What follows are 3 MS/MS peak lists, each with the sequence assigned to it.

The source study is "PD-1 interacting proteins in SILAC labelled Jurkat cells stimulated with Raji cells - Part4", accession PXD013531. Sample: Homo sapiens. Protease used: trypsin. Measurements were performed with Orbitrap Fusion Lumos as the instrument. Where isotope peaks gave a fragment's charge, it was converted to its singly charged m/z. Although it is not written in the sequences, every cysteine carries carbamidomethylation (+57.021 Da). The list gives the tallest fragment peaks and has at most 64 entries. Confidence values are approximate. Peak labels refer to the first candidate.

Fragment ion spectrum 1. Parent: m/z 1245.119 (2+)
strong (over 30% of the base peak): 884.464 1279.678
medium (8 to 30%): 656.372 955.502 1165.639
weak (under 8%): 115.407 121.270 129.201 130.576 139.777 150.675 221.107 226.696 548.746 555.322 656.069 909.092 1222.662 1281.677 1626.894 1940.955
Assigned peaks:
555.322	y(5)
656.372	y(6)
884.464	y(8)
955.502	y(9)
1165.639	y(11)
1222.662	y(12)
1279.678	y(13)
Potential peptides: {"YLSSVSSQETQGGPLAPMTGTIEK[Label:13C(6)15N(2)]": "probable"}
Modifications: a heavy SILAC label on K24; Elemental formula: C100[13C]6H173N25[15N]2O39S; Theoretical neutral mass: 2488.2247 Da

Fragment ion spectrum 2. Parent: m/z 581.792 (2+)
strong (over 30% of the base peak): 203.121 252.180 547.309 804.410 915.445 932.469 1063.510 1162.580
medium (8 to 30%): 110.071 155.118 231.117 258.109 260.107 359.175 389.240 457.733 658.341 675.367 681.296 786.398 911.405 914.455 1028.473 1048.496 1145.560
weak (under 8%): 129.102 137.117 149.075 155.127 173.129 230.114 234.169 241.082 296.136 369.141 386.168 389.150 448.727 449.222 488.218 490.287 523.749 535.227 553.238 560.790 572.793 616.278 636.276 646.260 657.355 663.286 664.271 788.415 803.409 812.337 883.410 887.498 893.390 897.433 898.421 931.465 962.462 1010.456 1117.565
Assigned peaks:
155.127	y(1)
252.180	y(2)
389.240	y(3)
490.287	y(4)
547.309	y(5)
675.367	y(6)
804.410	y(7)
932.469	y(8)
1063.510	y(9)
231.117	b(2)
359.175	b(3)
488.218	b(4)
616.278	b(5)
911.405	b(8)
137.117	y(1)-18
234.169	y(2)-18
657.355	y(6)-18
658.341	y(6)-17
786.398	y(7)-18
914.455	y(8)-18
915.445	y(8)-17
457.733	y(8)-18^2
523.749	y(9)-17^2
893.390	b(8)-18
203.121	a(2)
883.410	a(8)
572.793	parent-18^2
1162.580	parent
230.114	int. QE-28
258.109	int. QE
260.107	int. MQ
296.136	int. GTH
386.168	int. QEQ
389.150	int. MQE
110.071	immonium H
Potential peptides: {"VMQEQGTHPK[Label:13C(6)15N(2)]": "secure"}
Modifications: a heavy SILAC label on K10; Elemental formula: C42[13C]6H79N13[15N]2O16S; Theoretical neutral mass: 1161.5692 Da

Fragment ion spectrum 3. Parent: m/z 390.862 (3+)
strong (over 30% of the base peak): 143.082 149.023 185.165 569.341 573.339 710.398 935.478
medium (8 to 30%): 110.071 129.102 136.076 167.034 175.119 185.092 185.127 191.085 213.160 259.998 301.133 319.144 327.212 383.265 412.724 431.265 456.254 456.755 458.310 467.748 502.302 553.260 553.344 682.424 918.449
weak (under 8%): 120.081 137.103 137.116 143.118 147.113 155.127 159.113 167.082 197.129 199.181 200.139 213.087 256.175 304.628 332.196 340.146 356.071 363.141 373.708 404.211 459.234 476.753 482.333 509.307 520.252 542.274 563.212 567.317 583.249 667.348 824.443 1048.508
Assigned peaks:
185.127	y(1)
332.196	y(2)
431.265	y(3)
502.302	y(4)
573.339	y(5)
710.398	y(6)
824.443	y(7)
412.724	y(7)^2
476.753	y(8)^2
542.274	y(9)^2
404.211	y(7)-17^2
935.478	y(8)-17
191.085	a(2)
319.144	a(3)
110.071	immonium H
120.081	immonium F
Potential peptides: {"SMQNHAAVFR[Label:13C(6)15N(4)]": "secure"}
Modifications: a heavy SILAC label on R10; Elemental formula: C43[13C]6H77N13[15N]4O14S; Theoretical neutral mass: 1169.5639 Da